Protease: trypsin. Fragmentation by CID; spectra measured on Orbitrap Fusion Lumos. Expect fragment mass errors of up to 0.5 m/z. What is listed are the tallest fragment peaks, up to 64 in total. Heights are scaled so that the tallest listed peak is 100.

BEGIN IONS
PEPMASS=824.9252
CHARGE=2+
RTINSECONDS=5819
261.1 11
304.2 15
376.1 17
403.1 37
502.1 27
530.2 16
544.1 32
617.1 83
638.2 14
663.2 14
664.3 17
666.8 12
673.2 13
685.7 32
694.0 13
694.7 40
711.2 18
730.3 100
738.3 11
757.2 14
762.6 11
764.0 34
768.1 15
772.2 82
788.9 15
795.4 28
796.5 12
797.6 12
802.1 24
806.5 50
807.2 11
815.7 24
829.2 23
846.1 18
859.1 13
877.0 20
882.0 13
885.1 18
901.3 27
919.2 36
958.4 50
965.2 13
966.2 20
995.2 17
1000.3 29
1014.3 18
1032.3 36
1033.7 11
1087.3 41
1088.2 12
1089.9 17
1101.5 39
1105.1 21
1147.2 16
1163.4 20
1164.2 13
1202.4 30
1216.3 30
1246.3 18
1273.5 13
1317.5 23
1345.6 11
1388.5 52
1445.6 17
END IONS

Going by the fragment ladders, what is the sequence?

The neutral mass calculated from the precursor m/z 824.9252 and charge 2+ is 1647.836 Da.

Here is the y series, read from the C-terminus and starting from water plus a proton (19.018):
y ion 403.1: +384.1 = possibly C(+125.05) + R
y ion 502.1: +99.0 = V
y ion 617.1: +115.0 = D
y ion 730.3: +113.2 = L/I
y ion 829.2: +98.9 = V
y ion 958.4: +129.2 = E
y ion 1087.3: +128.9 = E
y ion 1216.3: +129.0 = E
y ion 1317.5: +101.2 = T
y ion 1388.5: +71.0 = A
MH+ - last y ion: 260.3 = possibly E + M, or F + L/I, or L/I + M(+15.99), or P + Y

b ladder from the N-terminus, baseline proton = 1.007:
b2 261.1: +260.1 = possibly E + M, or F + L/I, or L/I + M(+15.99), or P + Y
b ion 919.2: +658.1 = a gap that this step does not resolve
b ion 1032.3: +113.1 = L/I
b ion 1147.2: +114.9 = D
b ion 1246.3: +99.1 = V
b ion 1345.6: +99.3 = V
The gap from the last b ion to the whole peptide (MH+, less water) is 285.2, which corresponds to possibly C(+125.05) + G, or E + R, or V + W

Result: [260.1]ATEEEVLDVV[285.2], incomplete where a mass is shown. I and L are not distinguished.

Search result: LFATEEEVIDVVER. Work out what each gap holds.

LF accounts for the 260.1 gap (calc. 260.152).
ER accounts for the 285.2 gap (calc. 285.144).
Its calculated mass is 1647.836 Da, and the precursor gives 1647.836.

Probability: 0.99
Ion assignments: b2 at 261.1 | y3 at 403.1 | y4 at 502.1 | b5-H2O or y9 2+ at 544.1 | y5 at 617.1 | a6 at 663.2 | b6-H2O at 673.2 | y12 2+ at 694.7 | y6 at 730.3 | y13 2+ at 768.1 | b7-H2O at 802.1 | prec-H2O 2+ at 815.7 | y7 at 829.2 | b8-H2O at 901.3 | b8 at 919.2 | y8 at 958.4 | b9-H2O at 1014.3 | b9 at 1032.3 | y9 at 1087.3 | y9 13C at 1088.2 | b10 at 1147.2 | y10 at 1216.3 | b11 at 1246.3 | y11 at 1317.5 | b12 at 1345.6 | y12 at 1388.5